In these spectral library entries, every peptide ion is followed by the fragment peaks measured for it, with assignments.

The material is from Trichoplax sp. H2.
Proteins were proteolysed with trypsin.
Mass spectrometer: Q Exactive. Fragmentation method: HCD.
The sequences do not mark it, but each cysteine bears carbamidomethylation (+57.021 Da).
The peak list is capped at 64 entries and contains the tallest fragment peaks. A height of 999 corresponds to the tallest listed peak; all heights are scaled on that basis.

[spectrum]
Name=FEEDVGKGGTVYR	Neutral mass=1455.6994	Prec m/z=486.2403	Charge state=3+
"mass/charge","Intensity","label"
"120.081","999","Imm-F"
"129.102","458",""
"249.123","294","a2"
"652.341","275","y6"
"175.119","259","y1"
"136.075","251","Imm-Y"
"183.112","246","internal TV-H2O"
"173.128","190","internal TV-CO"
"468.767","173","y9 2+"
"614.363","170",""
"201.123","168","internal TV"
"147.113","164",""
"600.331","136",""
"234.145","133",""
"300.671","132",""
"590.799","117","y11 2+"
"837.449","116","y8"
"476.757","110",""
"261.970","106",""
"419.231","105","y8 2+"
"228.134","104",""
"110.072","103",""
"277.118","103","b2"
"186.090","100",""
"186.124","99","internal GK"
"130.086","97",""
"581.794","84","y11-H2O 2+"
"102.055","81","Imm-E"
"200.139","50",""
"338.709","50",""
"241.081","49",""
"245.077","46","internal ED"
"743.192","41",""
"687.341","39",""
"216.097","38","internal GGT"
"103.054","37",""
"646.321","34","y12-H2O 2+"
"246.179","32",""
"557.335","32",""
"217.081","30","internal ED-CO"
"158.093","30","y1-NH3"
"583.303","30",""
"187.107","29",""
"193.097","29",""
"341.144","29",""
"258.108","28",""
"227.065","28","internal ED-H2O"
"780.427","27","y7"
"823.303","27",""
"658.381","27",""
"1213.832","27",""
"397.203","27",""
"181.061","26",""
"213.086","26",""
"298.141","26",""
"356.108","26",""
"387.237","26",""
"159.112","26",""
"772.431","25",""
"312.178","25",""
"1289.199","25",""
"477.775","25",""
"185.093","24",""
"338.180","24","y2"
Confidence in the match: 0.99

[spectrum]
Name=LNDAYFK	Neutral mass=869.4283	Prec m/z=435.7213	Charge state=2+
"mass/charge","Intensity","label"
"86.097","999","Imm-L/I"
"147.113","110","y1"
"294.181","90","y2"
"129.102","81","y1-H2O"
"136.075","81","Imm-Y"
"183.112","68",""
"84.081","64","Imm-K-NH3"
"211.108","58","b2-NH3"
"457.244","45","y3"
"130.086","44","y1-NH3"
"120.081","40","Imm-F"
"301.113","37","internal NDA"
"228.134","37","b2"
"96.758","36",""
"230.076","34","internal ND"
"350.134","31","internal DAY"
"643.301","29","y5"
"369.176","27",""
"528.280","26","y4"
"72.081","13",""
"70.066","13",""
"757.353","11","y6"
"200.139","10","a2"
"175.118","10",""
Confidence in the match: 0.99

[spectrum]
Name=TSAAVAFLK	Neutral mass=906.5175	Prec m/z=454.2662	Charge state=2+
"mass/charge","Intensity","label"
"161.092","999","a2"
"74.061","788","a1"
"171.076","571","b2-H2O"
"86.097","473","Imm-L/I"
"189.087","462","b2"
"143.082","451","internal AA"
"116.071","354",""
"242.113","286","b3-H2O"
"648.407","230","y6"
"147.112","219","y1"
"478.303","205","y4"
"260.196","201","y2"
"129.102","200","y1-H2O"
"719.442","185","y7"
"577.375","174","y5"
"120.081","168","Imm-F"
"407.265","155","y3"
"131.081","147","internal SA-CO"
"72.081","138","Imm-V"
"84.045","133",""
"159.076","131","internal SA"
"242.150","122","internal AAV"
"84.081","115","Imm-K-NH3"
"130.086","113","y1-NH3"
"423.247","97",""
"115.086","91","internal AA-CO"
"98.060","89",""
"460.253","82",""
"96.760","64",""
"96.754","62",""
"145.060","53",""
"313.186","50","internal AAVA"
"127.051","44",""
"361.224","44",""
"389.218","40","internal AVAF"
"260.123","39","b3"
"230.114","39","internal SAA"
"318.181","38","internal VAF"
"199.181","37",""
"170.091","33",""
"331.162","32","b4"
"70.066","32",""
"110.071","30",""
"219.113","30","internal AF"
"361.185","29",""
"479.674","26",""
"101.867","26",""
"381.869","26",""
"273.158","25",""
"545.341","25",""
"289.186","23","y5 2+"
"233.162","23",""
"346.338","23",""
"72.285","21",""
"171.111","20","internal AV"
"143.117","20","internal AV-CO"
"141.089","19",""
Confidence in the match: 0.99

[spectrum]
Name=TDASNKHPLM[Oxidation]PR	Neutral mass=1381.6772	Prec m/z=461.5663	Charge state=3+
"mass/charge","Intensity","label"
"129.102","999",""
"217.081","826","b2"
"629.342","718","y5"
"171.076","590",""
"189.087","584","a2"
"359.030","577",""
"520.262","513",""
"565.343","507","y5-CH4SO"
"231.124","413",""
"429.088","389",""
"96.758","370",""
"315.175","359","y5 2+"
"427.882","351","y11 3+"
"110.071","346","Imm-H"
"583.807","327","y10 2+"
"283.176","326","y5-CH4SO 2+"
"383.704","308","y6 2+"
"341.018","304",""
"766.399","270","y6"
"548.289","258","y9 2+"
"129.066","244",""
"551.805","158","y10-CH4SO 2+"
"147.112","149",""
"234.143","141",""
"532.294","130","y4"
"175.118","116","y1"
"552.316","115",""
"101.071","113",""
"285.166","111",""
"419.206","106","y3"
"609.325","104",""
"455.563","97","precursor-H2O 3+"
"130.086","93",""
"355.209","92","y3-CH4SO"
"226.119","92",""
"696.077","89",""
"858.790","87",""
"131.081","86",""
"486.846","84",""
"330.175","82","internal SNK"
"100.279","82",""
"277.083","82",""
"641.309","81",""
"450.229","80",""
"468.296","79",""
"145.097","78",""
"303.695","77",""
"253.092","74",""
"576.878","73",""
"183.148","69",""
"178.542","68",""
"251.814","68",""
"169.291","67",""
"117.821","66",""
"314.660","64",""
"124.209","62",""
Confidence in the match: 0.99

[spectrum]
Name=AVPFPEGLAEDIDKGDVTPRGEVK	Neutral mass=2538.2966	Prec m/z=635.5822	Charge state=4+
"mass/charge","Intensity","label"
"217.133","999",""
"709.029","533","y20 3+"
"245.128","365",""
"949.994","218","y18 2+"
"227.102","191",""
"246.180","182","y2"
"199.108","180",""
"532.276","168",""
"532.023","148",""
"1063.539","142","y20 2+ M+1"
"865.440","139","y16 2+ M+1"
"940.439","130",""
"941.464","116","y18-NH3 2+"
"593.328","107","y11 2+"
"284.123","107","internal PEG"
"1063.038","98","y20 2+"
"829.422","95","y15 2+"
"1014.507","95","y19 2+"
"758.388","93",""
"940.959","92",""
"627.306","90",""
"864.938","84","y16 2+"
"369.212","84",""
"1057.558","73","y10"
"443.261","70","y8 2+"
"576.108","65",""
"387.869","64",""
"637.293","39",""
"199.181","36",""
"764.895","35","y14 2+"
"758.051","35","y21 3+"
"989.983","34",""
"703.357","31","b20 3+"
"201.123","31",""
"1150.186","30",""
"569.038","29","y21 4+ M+1"
"510.272","29","y14 3+"
"593.057","28","y22 4+"
"1053.148","28",""
"707.376","28","y13 2+"
"397.210","27",""
"235.968","26",""
"697.346","25",""
"1005.518","25","y19-H2O 2+"
"575.601","24",""
"568.793","24","y21 4+"
"737.363","24",""
"261.972","23",""
"966.107","23",""
"215.139","22",""
"707.890","22",""
"1917.198","22",""
"226.119","22",""
"843.180","22",""
"671.014","21",""
"841.437","20",""
"529.286","20","y10 2+"
"468.245","20","internal PEGLA"
"298.141","19",""
"225.097","19",""
"472.261","19",""
"441.172","19",""
"228.169","19","y2-H2O"
"300.155","18","internal EGL"
Confidence in the match: 0.99